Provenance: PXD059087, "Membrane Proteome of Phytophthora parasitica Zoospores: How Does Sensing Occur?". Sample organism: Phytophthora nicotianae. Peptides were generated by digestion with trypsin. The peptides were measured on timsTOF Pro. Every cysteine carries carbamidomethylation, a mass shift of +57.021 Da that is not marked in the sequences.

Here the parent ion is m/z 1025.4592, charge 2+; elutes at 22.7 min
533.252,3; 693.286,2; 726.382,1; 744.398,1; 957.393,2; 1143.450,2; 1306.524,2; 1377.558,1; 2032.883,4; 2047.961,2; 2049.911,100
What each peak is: y4 533.25, y5 693.29, y7 957.39, y9 1143.45, y10 1306.52, y11 1377.56, b8 744.40, b8-H2O 726.38, prec 2049.91
Candidates, best first:
1) LGSTSINAYGETYCPTCR, probability 0.90
Modifications: only the fixed ones
Formula: C85H132N24O31S2
Calculated monoisotopic mass: 2048.8932 Da
Cleavages seen: 6 of 17
Neutral mass: 2048.904 Da
Order not shown by the fragments: L1-N7, G10-E11, T12-Y13, P15-R18